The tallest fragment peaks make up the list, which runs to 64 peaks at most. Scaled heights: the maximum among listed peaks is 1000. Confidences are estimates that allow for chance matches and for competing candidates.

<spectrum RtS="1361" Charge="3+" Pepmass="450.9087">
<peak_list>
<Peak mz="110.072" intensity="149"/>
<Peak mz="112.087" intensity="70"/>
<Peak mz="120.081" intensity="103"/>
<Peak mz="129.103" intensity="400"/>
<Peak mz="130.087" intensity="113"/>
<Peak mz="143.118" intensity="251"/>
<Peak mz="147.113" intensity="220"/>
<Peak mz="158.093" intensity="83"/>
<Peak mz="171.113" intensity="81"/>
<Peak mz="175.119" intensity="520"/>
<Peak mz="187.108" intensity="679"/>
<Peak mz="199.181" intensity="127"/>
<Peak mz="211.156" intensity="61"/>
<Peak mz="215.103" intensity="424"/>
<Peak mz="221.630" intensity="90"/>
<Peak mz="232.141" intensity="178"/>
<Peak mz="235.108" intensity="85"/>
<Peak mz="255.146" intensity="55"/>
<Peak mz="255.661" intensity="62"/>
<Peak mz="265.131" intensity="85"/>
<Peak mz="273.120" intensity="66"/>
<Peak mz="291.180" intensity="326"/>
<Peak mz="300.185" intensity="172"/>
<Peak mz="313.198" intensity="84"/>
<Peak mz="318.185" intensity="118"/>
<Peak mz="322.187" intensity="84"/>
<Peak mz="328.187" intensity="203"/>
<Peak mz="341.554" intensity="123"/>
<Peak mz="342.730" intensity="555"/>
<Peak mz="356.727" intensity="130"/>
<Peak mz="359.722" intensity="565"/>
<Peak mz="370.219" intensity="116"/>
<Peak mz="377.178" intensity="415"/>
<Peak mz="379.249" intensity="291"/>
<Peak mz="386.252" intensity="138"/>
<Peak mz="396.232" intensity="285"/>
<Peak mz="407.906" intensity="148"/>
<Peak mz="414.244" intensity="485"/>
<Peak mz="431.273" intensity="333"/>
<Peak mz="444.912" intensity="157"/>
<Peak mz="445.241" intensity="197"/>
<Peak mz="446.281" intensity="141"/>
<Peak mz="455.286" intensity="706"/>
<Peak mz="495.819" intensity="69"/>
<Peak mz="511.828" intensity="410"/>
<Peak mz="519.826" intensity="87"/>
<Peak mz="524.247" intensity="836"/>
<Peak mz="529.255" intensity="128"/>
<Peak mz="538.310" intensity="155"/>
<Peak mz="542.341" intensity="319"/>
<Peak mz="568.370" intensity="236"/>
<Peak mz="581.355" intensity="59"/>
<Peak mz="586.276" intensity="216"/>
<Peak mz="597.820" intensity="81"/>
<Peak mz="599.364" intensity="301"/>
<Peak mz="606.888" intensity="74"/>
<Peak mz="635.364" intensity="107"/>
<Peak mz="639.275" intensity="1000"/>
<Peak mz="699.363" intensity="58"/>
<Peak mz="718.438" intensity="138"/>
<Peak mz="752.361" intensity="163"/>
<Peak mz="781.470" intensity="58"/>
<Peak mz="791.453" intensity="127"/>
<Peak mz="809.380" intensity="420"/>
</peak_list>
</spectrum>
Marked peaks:
175.119,y1
377.178,y3
524.247,y4
639.275,y5
752.361,y6
809.380,y7
313.198,b3
414.244,b4
542.341,b5
599.364,b6
300.185,b6(2+)
356.727,b7(2+)
158.093,y1-NH3
273.120,y2-NH3
120.081,b2-NH3(2+)
396.232,b4-H2O
581.355,b6-H2O
291.180,b6-H2O(2+)
386.252,a4
143.118,internal GL-CO
171.113,internal GL
235.108,internal FS
112.087,immonium R-NH3
Plausible peptides:
1) RVGTKGLDFSDR | 99%
PTMs: none | Organism: Homo sapiens | Neutral mass: 1349.704 Da | Order taken from the database: R1-G3, S10-D11

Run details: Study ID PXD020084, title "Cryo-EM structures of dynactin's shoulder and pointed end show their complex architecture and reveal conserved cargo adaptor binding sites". Organism: Homo sapiens. Structural study of the dynactin complex combining cryo-EM with crosslinking mass spectrometry to build models of the shoulder and pointed end. Purified dynactin was crosslinked with BS3, digested, and crosslinked peptides were enriched by strong cation exchange and size exclusion chromatography fractionation before LC-MS/MS; crosslinks support subunit assignment. Enzymatic digestion was performed using trypsin. Which instrument? Orbitrap Fusion Lumos.